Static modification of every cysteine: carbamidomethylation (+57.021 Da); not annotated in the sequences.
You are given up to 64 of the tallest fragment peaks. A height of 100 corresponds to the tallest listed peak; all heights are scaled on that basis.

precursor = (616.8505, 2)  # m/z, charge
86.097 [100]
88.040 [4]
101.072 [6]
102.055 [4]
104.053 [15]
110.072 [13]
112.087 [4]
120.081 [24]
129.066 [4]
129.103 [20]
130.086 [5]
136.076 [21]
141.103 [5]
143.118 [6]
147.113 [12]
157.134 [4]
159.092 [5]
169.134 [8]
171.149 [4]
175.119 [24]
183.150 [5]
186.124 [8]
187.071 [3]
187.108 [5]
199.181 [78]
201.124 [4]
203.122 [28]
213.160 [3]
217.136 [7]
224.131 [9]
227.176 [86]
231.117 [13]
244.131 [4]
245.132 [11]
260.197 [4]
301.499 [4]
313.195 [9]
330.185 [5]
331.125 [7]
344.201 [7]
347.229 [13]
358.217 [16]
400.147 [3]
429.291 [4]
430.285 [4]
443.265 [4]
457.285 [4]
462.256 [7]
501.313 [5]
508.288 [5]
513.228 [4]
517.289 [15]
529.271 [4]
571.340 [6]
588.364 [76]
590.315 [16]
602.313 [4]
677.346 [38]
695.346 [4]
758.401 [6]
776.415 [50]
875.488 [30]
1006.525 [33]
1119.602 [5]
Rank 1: ILMVVSGADSLK (confidence 0.99)
Molecular formula: C54H97N13O17S; Theoretical neutral mass: 1231.6846 Da; Precursor error: +1.5 ppm; Matched intensity: 69%; Backbone bonds with an ion: 10 of 11; Protein match: Type 1 glutamine amidotransferase domain-containing protein (OGH68_01865, A0ABY6I049); Position in protein: 4-15; Protein's organism: Streptomyces peucetius; Neutral mass: 1231.686 Da
Assigned peaks:
86.097 [100] (Imm-L/I)
88.040 [4] (Imm-D)
101.072 [6] (internal-GA-CO)
102.055 [4] (?)
104.053 [15] (Imm-M)
110.072 [13] (?)
112.087 [4] (?)
120.081 [24] (?)
129.066 [4] (internal-GA)
129.103 [20] (y1-H2O+)
130.086 [5] (y1-NH3+)
136.076 [21] (?)
141.103 [5] (?)
143.118 [6] (?)
147.113 [12] (y1+)
157.134 [4] (?)
159.092 [5] (?)
169.134 [8] (?)
171.149 [4] (?)
175.119 [24] (?)
183.150 [5] (?)
186.124 [8] (?)
187.071 [3] (internal-AD)
187.108 [5] (internal-VS)
199.181 [78] (a2+)
201.124 [4] (internal-SL)
203.122 [28] (internal-MV-CO)
213.160 [3] (?)
217.136 [7] (internal-LM-CO)
224.131 [9] (?)
227.176 [86] (b2+)
231.117 [13] (internal-MV)
244.131 [4] (internal-VSG)
245.132 [11] (internal-LM)
260.197 [4] (y2+)
301.499 [4] (?)
313.195 [9] (?)
330.185 [5] (internal-MVV)
331.125 [7] (internal-SGAD)
344.201 [7] (internal-LMV)
347.229 [13] (y3+)
358.217 [16] (b3+)
400.147 [3] (?)
429.291 [4] (a4+)
430.285 [4] (?)
443.265 [4] (internal-LMVV)
457.285 [4] (b4+)
462.256 [7] (y4+)
501.313 [5] (?)
508.288 [5] (?)
513.228 [4] (?)
517.289 [15] (?)
529.271 [4] (?)
571.340 [6] (?)
588.364 [76] (?)
590.315 [16] (y6+)
602.313 [4] (?)
677.346 [38] (y7+)
695.346 [4] (?)
758.401 [6] (y8-H2O+)
776.415 [50] (y8+)
875.488 [30] (y9+)
1006.525 [33] (y10+)
1119.602 [5] (y11+)

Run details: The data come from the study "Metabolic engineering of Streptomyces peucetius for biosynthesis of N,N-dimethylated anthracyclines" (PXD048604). Organism: Streptomyces peucetius subsp. caesius. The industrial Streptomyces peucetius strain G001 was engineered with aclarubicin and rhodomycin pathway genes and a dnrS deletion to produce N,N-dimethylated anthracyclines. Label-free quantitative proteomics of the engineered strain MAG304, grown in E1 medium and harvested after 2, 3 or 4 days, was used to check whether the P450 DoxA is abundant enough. Proteolysis: trypsin. Spectra were recorded on Q Exactive HF using HCD fragmentation.